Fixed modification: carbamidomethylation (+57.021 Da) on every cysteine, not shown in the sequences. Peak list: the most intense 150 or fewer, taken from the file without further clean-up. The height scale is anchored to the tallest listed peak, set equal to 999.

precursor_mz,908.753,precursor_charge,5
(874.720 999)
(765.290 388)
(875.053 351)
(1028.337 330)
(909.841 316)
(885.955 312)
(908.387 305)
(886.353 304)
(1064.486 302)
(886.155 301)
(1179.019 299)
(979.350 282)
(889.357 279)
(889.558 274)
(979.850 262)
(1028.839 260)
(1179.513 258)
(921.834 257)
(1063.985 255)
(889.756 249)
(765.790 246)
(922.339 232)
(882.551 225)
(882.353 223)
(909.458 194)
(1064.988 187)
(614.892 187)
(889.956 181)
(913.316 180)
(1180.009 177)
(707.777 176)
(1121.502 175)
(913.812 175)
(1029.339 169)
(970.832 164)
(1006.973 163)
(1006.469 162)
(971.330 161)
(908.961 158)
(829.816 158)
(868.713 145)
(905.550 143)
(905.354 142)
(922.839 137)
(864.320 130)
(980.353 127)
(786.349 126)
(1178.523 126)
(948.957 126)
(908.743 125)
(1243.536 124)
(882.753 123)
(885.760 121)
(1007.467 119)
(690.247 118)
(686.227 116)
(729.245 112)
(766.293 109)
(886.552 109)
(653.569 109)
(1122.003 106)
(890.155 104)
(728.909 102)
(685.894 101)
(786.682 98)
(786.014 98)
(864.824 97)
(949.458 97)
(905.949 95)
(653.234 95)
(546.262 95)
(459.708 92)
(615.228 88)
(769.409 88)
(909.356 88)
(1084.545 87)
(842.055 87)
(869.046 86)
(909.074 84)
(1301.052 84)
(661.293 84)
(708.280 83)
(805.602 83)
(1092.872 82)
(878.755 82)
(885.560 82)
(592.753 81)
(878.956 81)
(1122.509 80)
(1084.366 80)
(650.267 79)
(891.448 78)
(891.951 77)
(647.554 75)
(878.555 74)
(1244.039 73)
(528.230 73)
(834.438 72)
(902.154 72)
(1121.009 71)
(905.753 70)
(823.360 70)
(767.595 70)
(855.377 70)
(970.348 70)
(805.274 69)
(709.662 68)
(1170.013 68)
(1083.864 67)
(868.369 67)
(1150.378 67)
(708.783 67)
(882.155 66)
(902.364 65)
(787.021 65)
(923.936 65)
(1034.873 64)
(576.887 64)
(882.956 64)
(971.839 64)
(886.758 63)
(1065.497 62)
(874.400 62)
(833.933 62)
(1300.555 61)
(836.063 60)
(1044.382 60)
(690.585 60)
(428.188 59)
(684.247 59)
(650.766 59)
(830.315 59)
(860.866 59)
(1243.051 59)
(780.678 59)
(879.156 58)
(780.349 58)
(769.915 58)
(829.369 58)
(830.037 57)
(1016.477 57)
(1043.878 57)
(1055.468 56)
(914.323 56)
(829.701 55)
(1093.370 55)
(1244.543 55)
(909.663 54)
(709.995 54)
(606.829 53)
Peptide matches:
* LEEQKIDLDKPEVEDDDDNDEDDS[Phospho]EDDDEAEGHDGEAGGR: 99%
Matched intensity: 56%
Bond coverage: 22 of 39
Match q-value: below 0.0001
Organism: Arabidopsis thaliana
Precursor neutral mass: 4538.729 Da
Order taken from the database: L1-D9, P11-V13, A30-E31, G32-H33, G35-R40
Peak labels: 428.188 is y9^2 | 528.230 is y11^2 | 546.262 is y6 | 592.753 is y12^2 | 606.829 is b10^2 | 647.554 is y18^3 | 650.267 is y13^2 | 650.766 is y13^2 13C | 661.293 is y7 | 685.894 is y19^3 | 686.227 is y19^3 13C | 707.777 is y14^2 | 708.280 is y14^2 13C | 708.783 is y14^2 13C2 | 709.662 is b18^3 | 709.995 is b18^3 13C | 728.909 is y20^3 | 729.245 is y20^3 13C | 765.290 is y15^2 | 765.790 is y15^2 13C | 766.293 is y15^2 13C2 | 769.409 is b13^2 | 769.915 is b13^2 13C | 780.349 is y8-H2O | 786.014 is b20^3 | 786.349 is b20^3 13C | 786.682 is b20^3 13C2 | 787.021 is b20^3 13C3 | 805.274 is y22^3 | 805.602 is y22^3 13C | 829.816 is y16^2 | 830.315 is y16^2 13C | 833.933 is b14^2 | 834.438 is b14^2 13C | 855.377 is y9 | 864.320 is y17-H3PO4^2 | 864.824 is y17-H3PO4^2 13C | 891.448 is b15^2 | 891.951 is b15^2 13C | 905.354 is precursor-NH3^5 | 905.550 is precursor-NH3^5 13C | 905.753 is precursor-NH3^5 13C2 | 905.949 is precursor-NH3^5 13C3 | 913.316 is y17^2 | 913.812 is y17^2 13C | 921.834 is y18-H3PO4^2 | 922.339 is y18-H3PO4^2 13C | 922.839 is y18-H3PO4^2 13C2 | 948.957 is b16^2 | 949.458 is b16^2 13C | 970.832 is y18^2 | 971.330 is y18^2 13C | 971.839 is y18^2 13C2 | 979.350 is y19-H3PO4^2 | 979.850 is y19-H3PO4^2 13C | 980.353 is y19-H3PO4^2 13C2 | 1006.469 is b17^2 | 1006.973 is b17^2 13C | 1007.467 is b17^2 13C2 | 1028.337 is y19^2 | 1028.839 is y19^2 13C | 1029.339 is y19^2 13C2 | 1043.878 is y20-H3PO4^2 | 1044.382 is y20-H3PO4^2 13C | 1055.468 is y11 | 1063.985 is b18^2 | 1064.486 is b18^2 13C | 1064.988 is b18^2 13C2 | 1065.497 is b18^2 13C3 | 1083.864 is y20-H2O^2 | 1084.366 is y20-H2O^2 13C | 1084.545 is b9 | 1092.872 is y20^2 | 1093.370 is y20^2 13C | 1121.009 is b19^2 | 1121.502 is b19^2 13C | 1122.003 is b19^2 13C2 | 1122.509 is b19^2 13C3 | 1150.378 is y21^2 | 1170.013 is b20-NH3^2 | 1178.523 is b20^2 | 1179.019 is b20^2 13C | 1179.513 is b20^2 13C2 | 1180.009 is b20^2 13C3 | 1243.051 is b21^2 | 1300.555 is b22^2 | 1301.052 is b22^2 13C

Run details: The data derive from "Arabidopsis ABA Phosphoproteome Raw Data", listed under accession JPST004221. Sample organism: Arabidopsis thaliana. Enzymatic digestion was performed using trypsin. These are HCD spectra acquired on Q Exactive.